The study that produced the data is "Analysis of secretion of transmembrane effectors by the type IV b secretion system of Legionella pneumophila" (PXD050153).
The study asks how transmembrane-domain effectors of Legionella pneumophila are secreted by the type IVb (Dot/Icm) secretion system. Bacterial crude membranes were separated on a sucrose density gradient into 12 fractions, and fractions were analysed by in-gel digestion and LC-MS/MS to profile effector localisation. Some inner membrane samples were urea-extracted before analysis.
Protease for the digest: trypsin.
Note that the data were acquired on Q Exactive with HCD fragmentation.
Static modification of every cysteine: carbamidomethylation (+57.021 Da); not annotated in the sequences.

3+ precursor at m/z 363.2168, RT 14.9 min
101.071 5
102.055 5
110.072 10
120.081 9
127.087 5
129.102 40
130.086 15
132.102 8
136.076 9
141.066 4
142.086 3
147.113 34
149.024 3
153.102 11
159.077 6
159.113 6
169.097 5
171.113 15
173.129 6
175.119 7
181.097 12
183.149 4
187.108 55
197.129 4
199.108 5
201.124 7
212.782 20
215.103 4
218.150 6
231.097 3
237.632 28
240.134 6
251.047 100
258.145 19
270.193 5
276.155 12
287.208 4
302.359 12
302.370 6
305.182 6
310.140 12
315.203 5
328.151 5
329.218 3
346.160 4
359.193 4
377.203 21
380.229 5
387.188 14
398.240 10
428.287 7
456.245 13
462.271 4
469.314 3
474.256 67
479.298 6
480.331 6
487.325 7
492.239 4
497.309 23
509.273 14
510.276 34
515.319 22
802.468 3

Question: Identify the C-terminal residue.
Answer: The residue is lysine (K).

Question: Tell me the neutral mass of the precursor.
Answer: By the relation M = (m/z − 1.00728) × 3, M is 1086.629 Da.

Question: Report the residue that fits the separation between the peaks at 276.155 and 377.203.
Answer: The match is threonine (T): gap 101.048, residue mass 101.048.

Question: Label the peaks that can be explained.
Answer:
102.055 imm E
129.102 y(1)-H2O
130.086 y(1)-NH3
147.113 y(1)
237.632 y(4)++
258.145 y(2)-H2O
276.155 y(2)
310.140 internal-PTE-H2O
328.151 internal-PTE
329.218 b(3)
359.193 y(3)-H2O
377.203 y(3)
428.287 b(4)
456.245 y(4)-H2O
474.256 y(4)
487.325 a(5)
497.309 b(5)-H2O
515.319 b(5)

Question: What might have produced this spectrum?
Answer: KVTVSVPTEK
Probability: 99%